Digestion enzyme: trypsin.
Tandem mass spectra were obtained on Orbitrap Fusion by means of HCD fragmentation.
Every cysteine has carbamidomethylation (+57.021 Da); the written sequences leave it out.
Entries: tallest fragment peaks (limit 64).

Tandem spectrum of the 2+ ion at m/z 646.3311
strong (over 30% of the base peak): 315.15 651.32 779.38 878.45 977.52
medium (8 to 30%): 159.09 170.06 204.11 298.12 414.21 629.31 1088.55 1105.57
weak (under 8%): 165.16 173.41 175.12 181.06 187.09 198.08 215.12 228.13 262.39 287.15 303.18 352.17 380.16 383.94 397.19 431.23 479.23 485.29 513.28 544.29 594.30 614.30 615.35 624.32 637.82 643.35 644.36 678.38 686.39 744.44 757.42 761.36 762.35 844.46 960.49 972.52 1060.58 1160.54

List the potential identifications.
WQVVQGYQQR
Certainty: 0.99

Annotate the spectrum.
977.52 y8; 878.45 y7; 315.15 b2; 779.38 y6; 651.32 y5; 414.21 b3; 159.09 imm(W); 1088.55 y9-NH3; 298.12 b2-NH3; 1105.57 y9; 637.82 parent-NH3++; 762.35 y6-NH3; 513.28 b4; 431.23 y3; 960.49 y8-NH3; 397.19 b3-NH3; 594.30 y4; 287.15 a2; 303.18 y2; 175.12 y1; 485.29 a4; 228.13 int QV